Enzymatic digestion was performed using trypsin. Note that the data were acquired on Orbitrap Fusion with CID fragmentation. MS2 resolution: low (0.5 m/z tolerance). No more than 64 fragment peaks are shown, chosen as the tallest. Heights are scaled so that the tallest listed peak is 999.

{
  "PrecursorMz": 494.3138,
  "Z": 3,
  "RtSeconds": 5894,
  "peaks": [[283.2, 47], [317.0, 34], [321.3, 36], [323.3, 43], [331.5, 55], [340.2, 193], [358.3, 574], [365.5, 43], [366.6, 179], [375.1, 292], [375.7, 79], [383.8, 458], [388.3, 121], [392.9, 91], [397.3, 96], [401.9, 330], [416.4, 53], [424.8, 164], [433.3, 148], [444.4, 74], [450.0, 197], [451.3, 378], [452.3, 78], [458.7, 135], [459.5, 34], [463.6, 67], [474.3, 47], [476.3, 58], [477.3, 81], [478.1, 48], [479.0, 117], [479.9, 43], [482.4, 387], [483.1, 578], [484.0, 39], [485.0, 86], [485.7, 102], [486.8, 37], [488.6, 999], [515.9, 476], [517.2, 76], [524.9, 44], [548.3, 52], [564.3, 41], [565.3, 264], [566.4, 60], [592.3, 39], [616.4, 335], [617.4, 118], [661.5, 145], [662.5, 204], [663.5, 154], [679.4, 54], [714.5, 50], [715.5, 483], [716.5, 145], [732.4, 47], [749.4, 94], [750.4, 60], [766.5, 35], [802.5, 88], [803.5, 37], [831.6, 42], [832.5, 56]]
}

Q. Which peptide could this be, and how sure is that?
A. (+304.21)-VLVVSNNK(+304.21)
Conf.: high

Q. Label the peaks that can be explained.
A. 488.6 -> prec-H2O+++; 483.1 -> y6++; 358.3 -> b4++; 715.5 -> b4; 515.9 -> b7++; 383.8 -> y4++; 451.3 -> y1; 616.4 -> b3; 401.9 -> b5++; 565.3 -> y2; 450.0 -> b6-H2O++; 340.2 -> y3++; 433.3 -> y5++ or y1-H2O; 716.5 -> b4 isotope; 458.7 -> b6++; 617.4 -> b3 isotope; 392.9 -> b5-H2O++; 802.5 -> b5; 452.3 -> y1 isotope; 566.4 -> y2 isotope; 679.4 -> y3; 803.5 -> b5 isotope; 766.5 -> y4